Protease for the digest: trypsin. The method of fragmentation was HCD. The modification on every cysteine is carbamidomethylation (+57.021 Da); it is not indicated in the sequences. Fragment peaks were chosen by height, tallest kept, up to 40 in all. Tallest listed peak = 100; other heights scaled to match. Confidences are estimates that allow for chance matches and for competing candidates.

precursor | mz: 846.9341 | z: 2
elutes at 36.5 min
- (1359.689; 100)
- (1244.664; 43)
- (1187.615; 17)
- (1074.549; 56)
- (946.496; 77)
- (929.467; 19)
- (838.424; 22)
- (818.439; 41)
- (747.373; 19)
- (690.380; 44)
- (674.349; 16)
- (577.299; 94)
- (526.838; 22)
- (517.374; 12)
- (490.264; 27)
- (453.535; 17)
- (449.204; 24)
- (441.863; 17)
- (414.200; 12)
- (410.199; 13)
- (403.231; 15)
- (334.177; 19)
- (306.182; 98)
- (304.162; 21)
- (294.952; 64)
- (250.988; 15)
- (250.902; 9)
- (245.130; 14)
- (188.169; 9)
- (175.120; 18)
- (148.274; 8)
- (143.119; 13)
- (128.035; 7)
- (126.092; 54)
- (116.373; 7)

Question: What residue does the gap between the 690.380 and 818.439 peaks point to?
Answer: The two peaks differ by 128.059; this matches glutamine (Q), residue mass 128.059.

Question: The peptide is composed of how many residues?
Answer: The peptide is 14 residues long.

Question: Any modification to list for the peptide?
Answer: Yes, it is modified: acetylation on the N-terminus.

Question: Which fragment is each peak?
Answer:
| m/z | ion |
|---|---|
| 175.120 | y1 +R |
| 304.162 | y2 +E |
| 403.231 | y3 +V |
| 490.264 | y4 +S |
| 577.299 | y5 +S |
| 690.380 | y6 +L |
| 818.439 | y7 +Q |
| 946.496 | y8 +Q |
| 1074.549 | y9 +Q |
| 1244.664 | y11 +GL |
| 1359.689 | y12 +D |
| 334.177 | b2 +[+42.0106]-KY |
| 449.204 | b3 +D |
| 747.373 | b6 +GLQ |
| 929.467 | y8-NH3 |
| 143.119 | a1 |
| 306.182 | a2 |
| 838.424 | prec-NH3²⁺ |
| 414.200 | internal-DGLQ |

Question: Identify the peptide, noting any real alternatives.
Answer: [+42.0106]-KYDGLQQQLSSVER 99%